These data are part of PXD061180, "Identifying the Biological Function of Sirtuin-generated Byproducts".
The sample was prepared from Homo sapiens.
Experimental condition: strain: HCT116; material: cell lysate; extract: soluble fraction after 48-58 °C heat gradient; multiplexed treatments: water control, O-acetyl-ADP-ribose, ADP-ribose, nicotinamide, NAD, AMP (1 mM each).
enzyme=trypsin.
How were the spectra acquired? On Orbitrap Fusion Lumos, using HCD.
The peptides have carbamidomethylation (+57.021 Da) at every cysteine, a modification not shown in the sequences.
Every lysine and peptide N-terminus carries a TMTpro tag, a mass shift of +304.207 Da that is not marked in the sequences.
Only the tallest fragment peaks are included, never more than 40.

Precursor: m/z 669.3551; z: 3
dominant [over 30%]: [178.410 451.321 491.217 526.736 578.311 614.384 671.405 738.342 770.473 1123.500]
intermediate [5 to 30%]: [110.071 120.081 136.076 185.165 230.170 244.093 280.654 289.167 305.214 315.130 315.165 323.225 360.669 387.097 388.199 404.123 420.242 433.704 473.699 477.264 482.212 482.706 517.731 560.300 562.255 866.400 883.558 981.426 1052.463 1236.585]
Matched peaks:
| m/z | ion |
|---|---|
| 136.08 | imm Y |
| 244.09 | int(QD) |
| 305.21 | tag ion |
| 315.13 | int(QDA) |
| 404.12 | int(CQD) |
| 420.24 | b1 |
| 451.32 | y1 |
| 477.26 | b2 |
| 560.30 | b3-H2O |
| 578.31 | b3 |
| 614.38 | y2 |
| 671.41 | y3 |
| 738.34 | b4 |
| 770.47 | y4 |
| 866.40 | b5 |
| 883.56 | y5 |
| 981.43 | b6 |
| 1052.46 | b7 |
| 1123.50 | b8 |
| 1236.59 | b9 |
Candidate peptides:
1. DGTCQDAAIVGYK | 99%
Formula: C74[13C]14H142N18[15N]4O28S
Precursor mass error: -0.1 ppm
Intensity explained: 64%
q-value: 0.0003
Source protein: Profilin-1 (PFN1, P07737)
Taxon: Homo sapiens
Observed mass: 2005.043 Da
Stretches of unproven order: none